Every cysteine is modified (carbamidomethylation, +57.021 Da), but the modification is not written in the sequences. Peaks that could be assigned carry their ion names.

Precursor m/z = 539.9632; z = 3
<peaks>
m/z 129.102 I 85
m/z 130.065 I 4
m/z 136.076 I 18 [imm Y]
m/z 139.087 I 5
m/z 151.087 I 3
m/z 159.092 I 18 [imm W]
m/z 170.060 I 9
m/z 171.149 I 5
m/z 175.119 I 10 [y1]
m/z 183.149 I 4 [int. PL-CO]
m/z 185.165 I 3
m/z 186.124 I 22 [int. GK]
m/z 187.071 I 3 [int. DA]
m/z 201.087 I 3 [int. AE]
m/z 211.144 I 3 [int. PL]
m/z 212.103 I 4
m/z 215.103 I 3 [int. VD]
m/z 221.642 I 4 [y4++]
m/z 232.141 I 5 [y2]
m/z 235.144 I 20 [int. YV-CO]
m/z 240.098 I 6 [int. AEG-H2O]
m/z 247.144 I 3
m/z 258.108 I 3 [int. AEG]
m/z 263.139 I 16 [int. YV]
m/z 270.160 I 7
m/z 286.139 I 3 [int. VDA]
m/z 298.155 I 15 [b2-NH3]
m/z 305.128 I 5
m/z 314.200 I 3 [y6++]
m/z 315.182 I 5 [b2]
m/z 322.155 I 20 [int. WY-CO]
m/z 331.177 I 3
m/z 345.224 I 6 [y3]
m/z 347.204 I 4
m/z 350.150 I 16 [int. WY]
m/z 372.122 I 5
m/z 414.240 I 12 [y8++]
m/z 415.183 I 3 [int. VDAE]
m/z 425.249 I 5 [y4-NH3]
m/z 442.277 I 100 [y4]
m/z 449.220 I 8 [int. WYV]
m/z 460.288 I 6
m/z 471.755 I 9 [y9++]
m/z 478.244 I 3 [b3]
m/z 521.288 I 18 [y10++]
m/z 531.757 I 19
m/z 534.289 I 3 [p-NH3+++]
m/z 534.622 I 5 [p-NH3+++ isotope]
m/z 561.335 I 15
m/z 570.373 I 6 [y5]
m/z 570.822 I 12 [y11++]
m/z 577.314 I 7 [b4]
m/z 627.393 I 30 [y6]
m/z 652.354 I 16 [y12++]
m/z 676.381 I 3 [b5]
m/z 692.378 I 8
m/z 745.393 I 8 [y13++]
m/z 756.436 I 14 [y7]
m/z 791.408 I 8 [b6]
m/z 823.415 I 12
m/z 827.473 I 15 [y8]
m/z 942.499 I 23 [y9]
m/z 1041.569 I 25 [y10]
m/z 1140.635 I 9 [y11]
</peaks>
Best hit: KWYVVDAEGKPLGR [firm, 99%]
Mods: none; Chemical formula: C75H116N20O20; Calculated monoisotopic mass: 1616.8675 Da; Precursor error: +0.2 ppm; Share of listed intensity explained: 73%; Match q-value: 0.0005; Protein match: Large ribosomal subunit protein uL13 (rplM, A3DGC5); Order not shown by the fragments: none

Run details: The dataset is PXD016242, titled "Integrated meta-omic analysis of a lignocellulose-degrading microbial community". Sample details: organism: SEM1b microbial consortium (Ruminiclostridium thermocellum, Coprothermobacter proteolyticus, Methanothermobacter thermautotrophicus and others); material: cells from culture; medium: spruce cellulose medium; time: 13 h. Proteins were cut into peptides with trypsin. Measured on Q Exactive (HCD).